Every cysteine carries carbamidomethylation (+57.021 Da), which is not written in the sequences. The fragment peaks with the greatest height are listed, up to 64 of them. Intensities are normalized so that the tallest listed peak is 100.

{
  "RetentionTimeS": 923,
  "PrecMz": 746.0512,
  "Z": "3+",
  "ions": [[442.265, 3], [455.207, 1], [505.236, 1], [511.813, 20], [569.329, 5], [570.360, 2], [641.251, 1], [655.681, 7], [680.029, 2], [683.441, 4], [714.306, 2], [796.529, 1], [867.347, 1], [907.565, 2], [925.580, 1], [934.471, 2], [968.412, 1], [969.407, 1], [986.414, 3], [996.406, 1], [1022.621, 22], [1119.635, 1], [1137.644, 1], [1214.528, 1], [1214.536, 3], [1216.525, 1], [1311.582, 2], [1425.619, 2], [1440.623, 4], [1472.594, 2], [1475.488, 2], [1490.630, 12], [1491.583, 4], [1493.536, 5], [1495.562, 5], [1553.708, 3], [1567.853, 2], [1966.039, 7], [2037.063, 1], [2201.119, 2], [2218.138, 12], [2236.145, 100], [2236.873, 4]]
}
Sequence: EAAPHYTDTIDPELIKPTPK
P(correct): 90%
Formula: C101H158N24O33
Theoretical neutral mass: 2235.1423 Da
Precursor mass error: -4.7 ppm
Bonds covered: 10 of 19
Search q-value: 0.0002
Taxon: Akkermansia muciniphila
Observed mass: 2235.132 Da
Order not fixed by the main ion series: E1-A3, P4-Y6, T7-T9, P17-K20
Peaks accounted for:
ion	m/z
y4	442.265
y9^2+	511.813
y10^2+	569.329
y5	570.360
y17^3+	655.681
y6	683.441
y7	796.529
y8-H2O	907.565
y8	925.580
b9-H2O	968.412
b9-H2O iso1	969.407
b9	986.414
y9	1022.621
y10-H2O	1119.635
y10	1137.644
b11	1214.536
b12	1311.582
b13	1440.623
b14	1553.708
y14	1567.853
precursor	2236.145

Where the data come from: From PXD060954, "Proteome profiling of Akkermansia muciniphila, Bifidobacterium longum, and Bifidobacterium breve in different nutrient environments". The sample is from Akkermansia muciniphila ATCC BAA-835. Cell pellets lysed in 8 M urea, reduced, FASP alkylation and trypsin digestion, C18 ZipTip desalting; nanoElute C18 (25 cm Aurora) separation on a timsTOF Pro in positive DDA-PASEF mode; spectral counting (NSAF) quantification. Experimental condition: strain: ATCC BAA-835; treatment: monoculture; medium: BHI base medium; material: cell pellet; time: 24 h. Proteins were subjected to digestion with trypsin. Mass spectrometer used: timsTOF Pro.